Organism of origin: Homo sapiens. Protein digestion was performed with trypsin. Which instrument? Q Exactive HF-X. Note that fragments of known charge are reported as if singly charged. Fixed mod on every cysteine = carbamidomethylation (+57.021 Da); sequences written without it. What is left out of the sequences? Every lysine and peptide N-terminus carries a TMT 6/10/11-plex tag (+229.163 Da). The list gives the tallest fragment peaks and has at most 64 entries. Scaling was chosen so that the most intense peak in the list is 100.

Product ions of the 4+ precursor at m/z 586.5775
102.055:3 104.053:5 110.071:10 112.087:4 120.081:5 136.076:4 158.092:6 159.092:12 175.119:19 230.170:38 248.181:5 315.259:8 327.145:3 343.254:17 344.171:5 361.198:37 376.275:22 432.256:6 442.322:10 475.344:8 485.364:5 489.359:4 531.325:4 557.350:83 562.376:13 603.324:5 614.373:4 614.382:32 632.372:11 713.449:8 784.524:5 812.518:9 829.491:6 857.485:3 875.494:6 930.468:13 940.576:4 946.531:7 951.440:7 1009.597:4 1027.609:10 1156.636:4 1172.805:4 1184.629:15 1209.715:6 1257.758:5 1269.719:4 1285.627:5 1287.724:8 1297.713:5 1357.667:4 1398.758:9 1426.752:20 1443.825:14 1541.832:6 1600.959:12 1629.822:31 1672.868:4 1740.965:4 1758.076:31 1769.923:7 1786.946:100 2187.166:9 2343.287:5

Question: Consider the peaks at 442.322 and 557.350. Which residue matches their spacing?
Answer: gap=115.028; residue=aspartate (D); residue mass=115.027

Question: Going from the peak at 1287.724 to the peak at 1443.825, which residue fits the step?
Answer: The two peaks differ by 156.101; this matches arginine (R), residue mass 156.101.

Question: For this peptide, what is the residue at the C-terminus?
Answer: R, that is, arginine.

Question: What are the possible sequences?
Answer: LVDPMDRKPTEIEWR
Match confidence: high, 99%

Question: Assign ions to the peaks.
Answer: 102.055 = imm. E | 104.053 = imm. M | 112.087 = imm. R-NH3 | 158.092 = y1-NH3 | 159.092 = imm. W | 175.119 = y1 | 230.170 = tag ion | 315.259 = a1 | 343.254 = b1 | 344.171 = y2-NH3 | 361.198 = y2 | 442.322 = b2 | 557.350 = b3 | 603.324 = y4 | 857.485 = internal PMDRK | 930.468 = y7 | 1269.719 = y8-H2O | 1287.724 = y8 | 1443.825 = y9 | 1541.832 = y10-NH3 | 1672.868 = y11-NH3 | 1740.965 = b11 | 1769.923 = y12-NH3 | 1786.946 = y12 | 2343.287 = precursor